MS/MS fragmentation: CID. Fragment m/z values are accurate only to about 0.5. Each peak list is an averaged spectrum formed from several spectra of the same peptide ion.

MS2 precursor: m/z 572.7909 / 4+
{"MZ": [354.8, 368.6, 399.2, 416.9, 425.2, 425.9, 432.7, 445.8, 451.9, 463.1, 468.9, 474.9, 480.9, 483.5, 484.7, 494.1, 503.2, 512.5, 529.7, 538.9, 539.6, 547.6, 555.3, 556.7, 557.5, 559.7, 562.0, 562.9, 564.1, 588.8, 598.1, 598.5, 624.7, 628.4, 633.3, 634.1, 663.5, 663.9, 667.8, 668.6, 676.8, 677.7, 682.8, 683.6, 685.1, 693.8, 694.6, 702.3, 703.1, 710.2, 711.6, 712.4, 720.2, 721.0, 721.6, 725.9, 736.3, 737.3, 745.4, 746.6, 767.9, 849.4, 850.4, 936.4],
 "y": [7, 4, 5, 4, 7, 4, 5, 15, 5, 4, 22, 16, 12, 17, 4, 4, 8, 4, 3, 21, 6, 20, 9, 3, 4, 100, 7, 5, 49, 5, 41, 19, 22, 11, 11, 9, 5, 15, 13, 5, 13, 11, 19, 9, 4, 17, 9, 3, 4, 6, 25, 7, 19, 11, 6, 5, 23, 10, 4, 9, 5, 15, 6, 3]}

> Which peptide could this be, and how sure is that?
Q[Gln->pyro-Glu]YNHPILSSATQTPTHEKPR 99%

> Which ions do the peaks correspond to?
b8++ at 468.9, y13+++ at 480.9, y8++ at 483.5, b10++ or y9++ at 547.6, y10++ at 598.1, b11++ at 598.5, y11++ at 633.3, y12++ at 676.8, b6 at 736.3, b6 13C at 737.3, b7 at 849.4, b7 13C at 850.4

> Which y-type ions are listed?
y8, y10, y11, y12 and y13.